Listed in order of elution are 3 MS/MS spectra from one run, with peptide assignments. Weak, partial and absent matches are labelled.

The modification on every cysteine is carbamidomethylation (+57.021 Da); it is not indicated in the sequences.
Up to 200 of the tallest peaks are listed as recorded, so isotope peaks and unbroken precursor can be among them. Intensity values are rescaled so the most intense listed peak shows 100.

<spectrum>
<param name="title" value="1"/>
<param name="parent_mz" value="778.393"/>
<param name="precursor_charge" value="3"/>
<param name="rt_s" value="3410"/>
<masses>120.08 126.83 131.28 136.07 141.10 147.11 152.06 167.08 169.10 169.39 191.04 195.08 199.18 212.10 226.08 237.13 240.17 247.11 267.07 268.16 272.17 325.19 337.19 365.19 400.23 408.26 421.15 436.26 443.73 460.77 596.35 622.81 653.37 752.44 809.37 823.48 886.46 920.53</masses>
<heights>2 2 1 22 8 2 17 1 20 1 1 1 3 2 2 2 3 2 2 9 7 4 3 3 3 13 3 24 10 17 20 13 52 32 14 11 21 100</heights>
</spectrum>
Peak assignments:
920.53,y9
653.37,y6
752.44,y7
436.26,b5-H3PO4
596.35,y5
169.10,b2-H3PO4
460.77,y9++
823.48,y8
268.16,int(PGL)
272.17,y2
325.19,int(PNL)
421.15,b4
400.23,y3
267.07,b2
212.10,int(PN)
First choice: VS[Phospho]PGLPSPNLENGAPAVGPVQPR [90%]

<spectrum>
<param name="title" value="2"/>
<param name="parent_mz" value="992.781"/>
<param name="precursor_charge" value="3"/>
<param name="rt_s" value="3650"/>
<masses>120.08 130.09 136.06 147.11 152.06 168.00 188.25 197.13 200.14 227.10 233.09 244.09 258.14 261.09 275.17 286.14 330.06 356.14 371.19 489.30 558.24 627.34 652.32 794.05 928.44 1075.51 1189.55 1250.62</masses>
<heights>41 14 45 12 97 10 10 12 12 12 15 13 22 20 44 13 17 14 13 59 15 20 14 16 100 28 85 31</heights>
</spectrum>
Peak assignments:
928.44,b8
1189.55,b10
489.30,y4
275.17,y2
120.08,immonium F
1075.51,b9
258.14,y2-NH3
627.34,b5
130.09,y1-NH3
286.14,int(LGD)
244.09,int(GDA)
147.11,y1
First choice: RLLEDGEDFNLGDALDSSNS[Phospho]MQTIQK [30%]; RLLEDGEDFNLGDALDS[Phospho]SNSMQTIQK [30%]; RLLEDGEDFNLGDALDSS[Phospho]NSMQTIQK [25%]

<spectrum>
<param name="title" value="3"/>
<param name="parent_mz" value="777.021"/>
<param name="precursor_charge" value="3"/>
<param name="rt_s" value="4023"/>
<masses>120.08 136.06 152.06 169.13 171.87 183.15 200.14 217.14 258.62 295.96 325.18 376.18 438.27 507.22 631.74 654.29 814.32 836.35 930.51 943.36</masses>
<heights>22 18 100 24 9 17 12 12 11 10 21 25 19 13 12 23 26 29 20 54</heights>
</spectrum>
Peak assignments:
943.36,y7
836.35,b8
814.32,y6
376.18,y3
654.29,y5
120.08,immonium F
325.18,int(PLN)
438.27,int(LPLN)
507.22,y4
217.14,a2
First choice: LMSSNSTDLPLNIECFMNDK [90%]

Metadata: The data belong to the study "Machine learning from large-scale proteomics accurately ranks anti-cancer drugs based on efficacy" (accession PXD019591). Material from Homo sapiens was analysed. Sample details: material: cancer cell line. Proteolysis: trypsin. Recorded on Q Exactive Plus.